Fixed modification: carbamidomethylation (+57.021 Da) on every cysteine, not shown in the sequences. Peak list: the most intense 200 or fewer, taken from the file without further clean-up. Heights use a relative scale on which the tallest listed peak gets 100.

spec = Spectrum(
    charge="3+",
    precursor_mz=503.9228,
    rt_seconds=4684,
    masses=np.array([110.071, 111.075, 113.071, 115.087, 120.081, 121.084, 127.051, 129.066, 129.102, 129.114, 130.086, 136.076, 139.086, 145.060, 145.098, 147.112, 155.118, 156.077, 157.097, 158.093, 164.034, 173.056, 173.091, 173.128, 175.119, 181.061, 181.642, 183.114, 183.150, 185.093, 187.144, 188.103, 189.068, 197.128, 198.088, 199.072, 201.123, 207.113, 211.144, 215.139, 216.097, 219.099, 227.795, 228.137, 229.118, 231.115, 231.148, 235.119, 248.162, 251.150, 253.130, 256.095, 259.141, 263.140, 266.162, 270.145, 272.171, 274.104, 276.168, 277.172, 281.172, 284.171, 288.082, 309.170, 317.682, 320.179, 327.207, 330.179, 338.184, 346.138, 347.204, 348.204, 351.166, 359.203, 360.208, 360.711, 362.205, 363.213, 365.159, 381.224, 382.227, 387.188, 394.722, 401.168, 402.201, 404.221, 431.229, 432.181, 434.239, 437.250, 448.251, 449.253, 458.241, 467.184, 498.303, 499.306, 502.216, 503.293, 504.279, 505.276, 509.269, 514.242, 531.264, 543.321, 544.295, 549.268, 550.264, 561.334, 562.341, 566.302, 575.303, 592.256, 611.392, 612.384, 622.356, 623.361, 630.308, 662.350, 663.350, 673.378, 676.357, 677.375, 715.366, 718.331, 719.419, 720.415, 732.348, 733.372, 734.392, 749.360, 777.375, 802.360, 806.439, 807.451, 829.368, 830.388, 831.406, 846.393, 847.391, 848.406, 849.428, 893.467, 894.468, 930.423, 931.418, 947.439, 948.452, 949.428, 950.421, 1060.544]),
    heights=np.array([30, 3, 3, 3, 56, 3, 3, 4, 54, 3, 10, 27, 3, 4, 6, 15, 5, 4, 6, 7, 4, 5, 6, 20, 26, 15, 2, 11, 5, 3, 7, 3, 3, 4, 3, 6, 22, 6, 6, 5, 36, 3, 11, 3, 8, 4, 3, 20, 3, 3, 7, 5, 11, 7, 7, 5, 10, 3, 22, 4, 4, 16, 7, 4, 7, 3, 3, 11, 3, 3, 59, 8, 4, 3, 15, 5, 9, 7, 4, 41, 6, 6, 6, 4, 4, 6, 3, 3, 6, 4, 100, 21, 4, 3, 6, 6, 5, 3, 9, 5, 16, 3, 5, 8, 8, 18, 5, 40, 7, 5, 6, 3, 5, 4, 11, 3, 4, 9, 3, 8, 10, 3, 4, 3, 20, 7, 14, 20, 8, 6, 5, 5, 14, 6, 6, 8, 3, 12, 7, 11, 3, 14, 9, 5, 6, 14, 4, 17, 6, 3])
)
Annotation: Imm-F (120.081), Imm-F isotope (121.084), Imm-R (129.114), y1-NH3+ (158.093), y1+ (175.119), b2-NH3+ (259.141), y5-H2O++ (272.171), int ASD (274.104), b2+ (276.168), b2+ isotope (277.172), y5++ (281.172), int DGD (288.082), b3-NH3+ (330.179), b3+ (347.204), b3+ isotope (348.204), int ASDL (387.188), int DLDG (401.168), int KASD (402.201), y4-NH3+ (431.229), b4+ (434.239), y4+ (448.251), y4+ isotope (449.253), b5-H2O+ (531.264), y5-H2O+ (543.321), b5+ (549.268), y5+ (561.334), y5+ isotope (562.341), b6+ (662.350), b6+ isotope (663.350), y6+ (676.357), y7-H2O+ (715.366), y7+ (733.372), b7+ (777.375), y8-H2O+ (830.388), y8+ (848.406), b9-H2O+ (931.418), b9+ (949.428)
First choice: FKASDLDGDLTATR [high, 98%]
PTMs: none
Molecular formula: C64H104N18O24
Theoretical neutral mass: 1508.7471 Da
Error: -0.3 ppm
Cleavages seen: 10 of 13
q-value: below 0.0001
Organism: Mus musculus
Neutral mass: 1508.747 Da
Probably mixed in: SQFSLTNGMYPHK (3+), giving y1+ (147.112), b2+ (216.097), y2+ (284.171), y3+ (381.224), y6+ (732.348), y7+ (846.393), y8+ (947.439)

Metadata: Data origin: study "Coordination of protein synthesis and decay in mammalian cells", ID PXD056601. Species of origin: Mus musculus. The protease used was trypsin. Instrument: Orbitrap Exploris 480; fragmentation: HCD.